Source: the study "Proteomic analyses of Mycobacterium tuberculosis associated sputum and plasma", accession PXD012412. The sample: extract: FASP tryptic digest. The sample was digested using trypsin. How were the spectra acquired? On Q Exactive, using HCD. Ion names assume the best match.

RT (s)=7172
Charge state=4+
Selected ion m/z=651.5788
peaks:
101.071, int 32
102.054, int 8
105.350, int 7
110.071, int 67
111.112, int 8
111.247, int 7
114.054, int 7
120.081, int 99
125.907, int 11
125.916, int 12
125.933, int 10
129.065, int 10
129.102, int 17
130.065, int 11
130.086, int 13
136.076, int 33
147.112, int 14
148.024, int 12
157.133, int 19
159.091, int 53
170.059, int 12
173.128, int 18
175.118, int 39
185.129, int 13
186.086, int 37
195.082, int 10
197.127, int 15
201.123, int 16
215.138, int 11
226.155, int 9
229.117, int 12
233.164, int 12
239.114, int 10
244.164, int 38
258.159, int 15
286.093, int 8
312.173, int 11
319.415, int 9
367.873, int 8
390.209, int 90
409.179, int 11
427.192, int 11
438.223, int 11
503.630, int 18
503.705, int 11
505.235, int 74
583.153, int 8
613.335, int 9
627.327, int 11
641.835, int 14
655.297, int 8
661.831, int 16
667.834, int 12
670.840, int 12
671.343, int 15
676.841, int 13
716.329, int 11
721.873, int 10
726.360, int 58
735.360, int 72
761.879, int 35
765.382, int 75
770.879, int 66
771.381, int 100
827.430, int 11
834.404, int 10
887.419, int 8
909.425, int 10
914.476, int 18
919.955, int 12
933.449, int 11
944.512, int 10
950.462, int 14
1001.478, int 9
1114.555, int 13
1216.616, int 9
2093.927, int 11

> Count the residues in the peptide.
It has 23 residues.

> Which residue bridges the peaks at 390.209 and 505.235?
Observed difference: 115.026. Matching residue: aspartate (D). Residue mass: 115.027.

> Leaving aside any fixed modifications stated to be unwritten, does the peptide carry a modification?
Negative.

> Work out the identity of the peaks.
175.118 = y1 +R; 390.209 = y3 +SQ; 505.235 = y4 +D; 765.382 = y6 +IF; 950.462 = y8 +GQ; 427.192 = b4; 655.297 = b6 +LD; 627.327 = b11++; 670.840 = b12++ +S; 735.360 = b13++ +E; 770.879 = b14++ +A; 827.430 = b15++ +L; 919.955 = b17++ +GQ; 438.223 = y7-H2O++; 933.449 = y8-NH3; 409.179 = b4-H2O; 661.831 = b12-H2O++; 726.360 = b13-H2O++; 761.879 = b14-H2O++; 157.133 = AL-CO internal; 173.128 = LS-CO internal; 185.129 = AL internal; 186.086 = GQ internal; 197.127 = TL-H2O internal; 201.123 = LS internal; 215.138 = TL internal; 229.117 = LD internal; 239.114 = TH internal; 101.071 = immonium Q; 102.054 = immonium E; 110.071 = immonium H; 120.081 = immonium F; 671.343 = b12++ M+1; 771.381 = b14++ M+1

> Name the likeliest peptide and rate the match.
STHTLDLSRELSEALGQIFDSQR 99%

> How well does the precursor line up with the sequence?
Theoretical m/z 651.5820; mass error -4.8 ppm.

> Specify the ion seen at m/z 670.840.
m/z 670.840 corresponds to b12++, i.e. the first 12 residues (STHTLDLSRELS), charge 2+.

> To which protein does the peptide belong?
Galectin-3-binding protein (LGALS3BP, Q08380, Homo sapiens), residues 129 to 151.

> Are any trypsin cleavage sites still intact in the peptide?
Cleavage was missed after R9, for a total of 1.